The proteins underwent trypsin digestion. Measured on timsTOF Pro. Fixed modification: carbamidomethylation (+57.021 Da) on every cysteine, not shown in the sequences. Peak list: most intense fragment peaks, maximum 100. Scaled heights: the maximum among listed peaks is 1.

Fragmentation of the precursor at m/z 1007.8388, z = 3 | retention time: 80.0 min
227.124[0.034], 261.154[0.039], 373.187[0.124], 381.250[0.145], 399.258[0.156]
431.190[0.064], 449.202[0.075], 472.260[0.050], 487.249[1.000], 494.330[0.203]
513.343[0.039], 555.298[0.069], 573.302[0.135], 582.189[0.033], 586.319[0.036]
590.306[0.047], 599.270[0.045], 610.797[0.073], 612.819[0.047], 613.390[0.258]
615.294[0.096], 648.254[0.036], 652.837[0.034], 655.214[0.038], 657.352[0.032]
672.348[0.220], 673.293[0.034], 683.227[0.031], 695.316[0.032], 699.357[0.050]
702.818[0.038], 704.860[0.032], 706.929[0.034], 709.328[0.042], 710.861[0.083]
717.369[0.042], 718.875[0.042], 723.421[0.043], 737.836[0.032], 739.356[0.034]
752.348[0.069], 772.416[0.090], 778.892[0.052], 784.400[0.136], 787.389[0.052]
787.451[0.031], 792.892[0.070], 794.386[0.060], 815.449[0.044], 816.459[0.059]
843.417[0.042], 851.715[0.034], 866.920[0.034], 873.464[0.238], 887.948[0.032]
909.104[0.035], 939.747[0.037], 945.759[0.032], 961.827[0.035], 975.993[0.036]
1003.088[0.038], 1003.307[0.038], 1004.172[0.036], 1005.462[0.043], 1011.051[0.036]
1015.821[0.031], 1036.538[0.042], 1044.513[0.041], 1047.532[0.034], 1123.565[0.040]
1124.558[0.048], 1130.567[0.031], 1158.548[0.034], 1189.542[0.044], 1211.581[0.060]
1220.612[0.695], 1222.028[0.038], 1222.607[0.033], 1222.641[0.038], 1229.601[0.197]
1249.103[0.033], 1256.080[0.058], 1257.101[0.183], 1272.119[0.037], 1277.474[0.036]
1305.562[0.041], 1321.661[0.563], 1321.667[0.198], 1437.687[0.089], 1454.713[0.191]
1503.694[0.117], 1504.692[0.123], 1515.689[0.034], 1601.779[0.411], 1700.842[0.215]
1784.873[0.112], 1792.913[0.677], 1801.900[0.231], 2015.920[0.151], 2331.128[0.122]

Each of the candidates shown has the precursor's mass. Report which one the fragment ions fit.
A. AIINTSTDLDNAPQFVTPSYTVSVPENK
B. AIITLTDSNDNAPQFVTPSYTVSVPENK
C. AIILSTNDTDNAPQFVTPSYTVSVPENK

Which one? B, AIITLTDSNDNAPQFVTPSYTVSVPENK. Matched b and y fragment ions: 20 for A, 22 for B and 19 for C.

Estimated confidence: 0.99
Fragment annotation:
* 261.154 = y2
* 373.187 = int(PQF)
* 381.250 = b4-H2O
* 399.258 = b4
* 449.202 = int(TPSY)
* 487.249 = y4
* 494.330 = b5-H2O
* 573.302 = int(PQFVT)
* 586.319 = y5
* 613.390 = b6
* 710.861 = y13^2+
* 772.416 = y7
* 784.400 = y14^2+
* 787.451 = a8
* 815.449 = b8
* 873.464 = y8
* 887.948 = y16-H2O^2+
* 1036.538 = y9
* 1044.513 = b10
* 1123.565 = y10
* 1130.567 = a11
* 1158.548 = b11
* 1211.581 = b12-H2O
* 1220.612 = y11
* 1229.601 = b12
* 1321.661 = y12
* 1437.687 = b14-NH3
* 1454.713 = b14
* 1601.779 = b15
* 1700.842 = b16
* 1784.873 = b17-NH3
* 1792.913 = y16
* 1801.900 = b17
* 2331.128 = b22-H2O